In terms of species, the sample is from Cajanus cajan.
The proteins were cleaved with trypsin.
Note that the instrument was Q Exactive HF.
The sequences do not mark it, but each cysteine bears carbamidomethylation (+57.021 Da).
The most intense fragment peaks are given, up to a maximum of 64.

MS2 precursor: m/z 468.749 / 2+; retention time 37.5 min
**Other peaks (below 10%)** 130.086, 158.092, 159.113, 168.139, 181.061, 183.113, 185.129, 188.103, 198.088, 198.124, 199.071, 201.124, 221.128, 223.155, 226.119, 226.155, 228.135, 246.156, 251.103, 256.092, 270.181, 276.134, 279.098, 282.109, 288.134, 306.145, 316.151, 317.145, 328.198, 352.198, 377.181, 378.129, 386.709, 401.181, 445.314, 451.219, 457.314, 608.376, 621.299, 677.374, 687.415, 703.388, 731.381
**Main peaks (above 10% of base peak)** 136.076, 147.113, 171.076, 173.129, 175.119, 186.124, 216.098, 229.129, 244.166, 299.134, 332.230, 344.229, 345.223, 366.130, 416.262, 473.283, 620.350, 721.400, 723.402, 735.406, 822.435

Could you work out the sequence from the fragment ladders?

Given a precursor m/z of 468.749 and a charge of 2+, the neutral mass equals 935.483 Da.

y-ion ladder, read starting at the C-terminus, from H2O plus a proton (19.018):
y1 175.119: +156.101 = R
y2 246.156: +71.037 = A
y3 345.223: +99.067 = V
y4 416.262: +71.039 = A
y5 473.283: +57.021 = G
y6 620.350: +147.067 = F
y7 721.400: +101.050 = T
Difference between MH+ and the last y ion: 215.09 = a gap that fits N + T, or Q + S (order open)

Reading from the N-terminal end, the b series starts at a proton (1.007):
b2 216.098: +215.091 = a gap that fits N + T, or Q + S (order open)
b3 317.145: +101.047 = T

Together the steps give <215.091>TFGAVAR, with each open stretch written as its mass.

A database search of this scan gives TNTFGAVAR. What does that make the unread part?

Gap 215.091 -> TN (215.091)
Total: 935.482 Da calculated, 935.483 Da from the precursor.

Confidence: very high
Peak identities: 158.092 = y1-NH3, 175.119 = y1, 188.103 = a2, 198.088 = b2-H2O, 199.071 = b2-NH3, 216.098 = b2, 228.135 = internal-GAV, 229.129 = y2-NH3, 246.156 = y2, 276.134 = internal-FGA, 288.134 = internal-TFG-H2O, 299.134 = b3-H2O, 306.145 = internal-TFG, 317.145 = b3, 328.198 = y3-NH3, 345.223 = y3, 352.198 = y7-H2O^2, 377.181 = internal-TFGA, 416.262 = y4, 473.283 = y5, 620.350 = y6, 703.388 = y7-H2O, 721.400 = y7